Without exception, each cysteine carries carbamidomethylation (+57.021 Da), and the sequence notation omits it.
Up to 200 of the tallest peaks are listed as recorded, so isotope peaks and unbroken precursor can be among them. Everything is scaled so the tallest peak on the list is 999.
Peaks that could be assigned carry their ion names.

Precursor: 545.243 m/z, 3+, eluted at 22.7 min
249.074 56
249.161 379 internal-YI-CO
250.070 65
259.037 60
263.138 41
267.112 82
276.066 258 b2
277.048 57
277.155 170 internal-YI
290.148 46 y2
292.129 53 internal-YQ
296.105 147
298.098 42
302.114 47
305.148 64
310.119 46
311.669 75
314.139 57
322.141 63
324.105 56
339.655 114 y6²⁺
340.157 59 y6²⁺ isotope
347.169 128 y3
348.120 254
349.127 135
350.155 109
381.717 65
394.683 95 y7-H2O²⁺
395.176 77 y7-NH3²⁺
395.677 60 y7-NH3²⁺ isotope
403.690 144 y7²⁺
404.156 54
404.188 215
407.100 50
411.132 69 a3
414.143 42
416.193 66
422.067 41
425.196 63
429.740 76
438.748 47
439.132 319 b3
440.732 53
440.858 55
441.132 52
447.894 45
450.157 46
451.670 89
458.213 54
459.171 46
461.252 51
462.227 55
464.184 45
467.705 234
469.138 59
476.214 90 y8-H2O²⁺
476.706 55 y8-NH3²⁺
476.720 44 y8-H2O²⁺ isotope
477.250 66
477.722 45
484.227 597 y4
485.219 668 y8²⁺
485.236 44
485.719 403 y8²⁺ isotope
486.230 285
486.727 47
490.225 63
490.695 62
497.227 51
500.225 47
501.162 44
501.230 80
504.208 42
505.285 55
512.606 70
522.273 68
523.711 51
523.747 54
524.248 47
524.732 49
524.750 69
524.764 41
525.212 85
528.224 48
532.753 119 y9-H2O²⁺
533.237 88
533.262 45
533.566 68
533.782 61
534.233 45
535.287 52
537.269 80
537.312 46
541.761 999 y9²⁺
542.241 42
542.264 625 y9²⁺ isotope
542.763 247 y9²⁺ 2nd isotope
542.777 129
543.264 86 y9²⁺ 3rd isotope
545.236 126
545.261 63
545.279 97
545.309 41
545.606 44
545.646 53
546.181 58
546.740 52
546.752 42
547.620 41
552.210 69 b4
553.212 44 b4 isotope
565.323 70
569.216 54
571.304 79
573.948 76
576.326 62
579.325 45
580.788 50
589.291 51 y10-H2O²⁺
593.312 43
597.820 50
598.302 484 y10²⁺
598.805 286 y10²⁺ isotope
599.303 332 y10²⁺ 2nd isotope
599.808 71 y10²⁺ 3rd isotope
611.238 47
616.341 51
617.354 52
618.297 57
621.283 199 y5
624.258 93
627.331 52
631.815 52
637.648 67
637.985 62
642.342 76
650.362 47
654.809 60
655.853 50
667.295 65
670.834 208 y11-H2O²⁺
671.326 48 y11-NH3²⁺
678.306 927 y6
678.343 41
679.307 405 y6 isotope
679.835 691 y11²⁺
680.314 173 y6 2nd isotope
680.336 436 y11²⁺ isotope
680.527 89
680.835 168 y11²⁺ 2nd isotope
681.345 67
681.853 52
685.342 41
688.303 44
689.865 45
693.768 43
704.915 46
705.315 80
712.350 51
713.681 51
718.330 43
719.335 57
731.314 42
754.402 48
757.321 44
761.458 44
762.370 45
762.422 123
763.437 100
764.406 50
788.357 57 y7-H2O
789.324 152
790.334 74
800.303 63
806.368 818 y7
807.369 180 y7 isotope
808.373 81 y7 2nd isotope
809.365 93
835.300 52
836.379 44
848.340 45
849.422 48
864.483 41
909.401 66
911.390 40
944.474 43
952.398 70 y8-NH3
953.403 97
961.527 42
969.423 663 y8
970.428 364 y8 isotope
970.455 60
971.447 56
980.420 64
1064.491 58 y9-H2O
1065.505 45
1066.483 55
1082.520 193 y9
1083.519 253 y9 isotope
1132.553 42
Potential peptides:
1) DCYIIYQGHHGDR | confident
PTMs: only the fixed ones | Chemical formula: C70H100N22O22S | Matched intensity: 58% | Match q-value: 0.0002 | Neutral mass: 1632.707 Da | Stretches of unproven order: D1-C2, D12-R13

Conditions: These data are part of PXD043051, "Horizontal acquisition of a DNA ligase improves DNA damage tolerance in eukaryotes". Organism(s): Adineta vaga. The sample: material: whole animal soluble protein extract. Protein cleavage by trypsin. Spectra from timsTOF Pro.